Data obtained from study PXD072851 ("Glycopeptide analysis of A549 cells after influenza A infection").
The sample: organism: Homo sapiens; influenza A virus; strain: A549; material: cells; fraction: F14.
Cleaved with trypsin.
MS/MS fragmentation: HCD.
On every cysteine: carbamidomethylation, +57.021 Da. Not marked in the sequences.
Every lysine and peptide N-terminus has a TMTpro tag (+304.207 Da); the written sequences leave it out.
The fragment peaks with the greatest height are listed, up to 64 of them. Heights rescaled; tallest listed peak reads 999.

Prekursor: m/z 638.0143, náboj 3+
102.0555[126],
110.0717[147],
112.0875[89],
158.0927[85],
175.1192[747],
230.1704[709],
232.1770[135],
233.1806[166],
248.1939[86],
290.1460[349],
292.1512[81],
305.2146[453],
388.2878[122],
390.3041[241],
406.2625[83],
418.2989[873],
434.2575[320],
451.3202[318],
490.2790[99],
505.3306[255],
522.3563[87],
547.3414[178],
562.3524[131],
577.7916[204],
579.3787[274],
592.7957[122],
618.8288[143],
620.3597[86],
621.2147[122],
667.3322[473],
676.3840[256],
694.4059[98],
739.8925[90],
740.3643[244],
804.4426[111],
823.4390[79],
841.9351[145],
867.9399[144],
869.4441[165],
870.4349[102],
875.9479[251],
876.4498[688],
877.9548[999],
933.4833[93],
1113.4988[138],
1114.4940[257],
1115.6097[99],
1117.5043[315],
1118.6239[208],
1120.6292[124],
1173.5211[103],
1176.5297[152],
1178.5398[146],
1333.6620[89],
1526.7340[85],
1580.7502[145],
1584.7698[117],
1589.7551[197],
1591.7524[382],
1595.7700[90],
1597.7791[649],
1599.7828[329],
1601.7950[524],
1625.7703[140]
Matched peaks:
- 451.3202: y(1)
- 579.3787: y(2)
- 694.4059: y(3)
- 490.2790: y(5)^2
- 618.8288: y(7)^2
- 739.8925: y(9)^2
- 434.2575: b(1)
- 547.3414: b(2)
- 676.3840: b(3)
- 804.4426: b(4)
- 933.4833: b(5)
- 1333.6620: b(8)
- 667.3322: b(8)^2
- 562.3524: y(2)-NH3
- 406.2625: a(1)
- 102.0555: E immonium
- 112.0875: R-NH3 immonium
- 305.2146: tag ion
Best hit: ELEQEREDQK [99%]
Theoretical neutral mass: 1911.0195 Da | Error: +0.8 ppm | Cleavages seen: 8 of 9 | Source protein: Survival of motor neuron-related-splicing factor 30 (SMNDC1, O75940) | Residues: 166-175 | Protein's organism: Homo sapiens | Precursor neutral mass: 1911.021 Da | Order taken from the database: R6-E7